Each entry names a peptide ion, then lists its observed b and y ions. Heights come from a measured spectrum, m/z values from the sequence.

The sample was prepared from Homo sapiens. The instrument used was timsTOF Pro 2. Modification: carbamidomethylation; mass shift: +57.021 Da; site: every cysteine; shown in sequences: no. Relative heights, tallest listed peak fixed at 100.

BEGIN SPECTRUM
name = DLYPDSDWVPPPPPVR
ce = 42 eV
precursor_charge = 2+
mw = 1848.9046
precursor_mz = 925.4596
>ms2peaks
	468.293 [53%] y4
	565.346 [43%] y5
	662.398 [45%] y6
	759.451 [100%] y7
	858.520 [40%] y8
	992.400 [53%] b8
	1091.468 [37%] b9
	1159.626 [40%] y10
	1246.658 [35%] y11
END SPECTRUM

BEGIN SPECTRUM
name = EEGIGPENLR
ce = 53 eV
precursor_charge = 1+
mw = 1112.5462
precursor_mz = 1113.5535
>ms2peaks
	402.246 [45%] y3
	531.289 [62%] y4
	628.341 [64%] y5
	685.363 [53%] y6
	855.468 [100%] y8
END SPECTRUM

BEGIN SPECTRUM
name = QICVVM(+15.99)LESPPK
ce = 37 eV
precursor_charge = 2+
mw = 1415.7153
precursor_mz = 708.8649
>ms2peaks
	242.150 [100%] b2
	341.218 [62%] y3
	428.250 [85%] y4
	557.293 [77%] y5
	817.412 [69%] y7
	916.481 [48%] y8
	1076.511 [27%] b9
	1175.580 [41%] y10
	1288.664 [43%] y11
END SPECTRUM

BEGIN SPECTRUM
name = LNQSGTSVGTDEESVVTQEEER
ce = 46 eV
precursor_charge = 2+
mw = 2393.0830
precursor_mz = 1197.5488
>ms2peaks
	433.204 [100%] y3
	601.294 [71%] b6
	791.353 [98%] y6
	945.464 [62%] b10
	1205.564 [76%] y10
	1607.703 [87%] y14
END SPECTRUM

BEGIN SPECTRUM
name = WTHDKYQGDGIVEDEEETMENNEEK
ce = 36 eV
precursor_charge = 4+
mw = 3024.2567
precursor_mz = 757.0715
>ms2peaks
	276.155 [35%] y2
	405.198 [30%] y3
	447.187 [44%] y7++
	497.711 [42%] y8++
	519.241 [29%] y4
	562.232 [42%] y9++
	566.246 [34%] b9++
	594.757 [53%] b10++
	626.754 [38%] y10++
	633.284 [72%] y5
	651.299 [74%] b11++
	668.315 [24%] b5
	691.275 [53%] y11++
	700.833 [38%] b12++
	762.326 [100%] y6
	765.355 [64%] b13++
	822.868 [58%] b14++
	831.378 [44%] b6
	887.389 [68%] b15++
	893.367 [14%] y7
	951.911 [46%] b16++
	959.437 [27%] b7
	994.415 [37%] y8
	1016.432 [21%] b17++
	1016.458 [8%] b8
	1066.956 [45%] b18++
	1123.457 [24%] y9
	1188.507 [21%] b10
	1252.500 [12%] y10
	1301.591 [13%] b11
END SPECTRUM

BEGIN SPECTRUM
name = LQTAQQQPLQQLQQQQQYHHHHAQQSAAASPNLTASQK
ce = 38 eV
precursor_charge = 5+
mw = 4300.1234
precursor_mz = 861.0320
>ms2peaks
	343.198 [100%] b3
	429.738 [71%] y8++
	433.241 [89%] y4
	534.288 [48%] y5
	542.293 [30%] b5
	647.372 [54%] y6
	670.352 [31%] b6
	687.355 [80%] y14++
	761.415 [90%] y7
	798.410 [71%] b7
	858.468 [69%] y8
	895.463 [83%] b8
	923.961 [15%] y18++
	945.500 [49%] y9
	1016.537 [66%] y10
	1245.643 [88%] y13
END SPECTRUM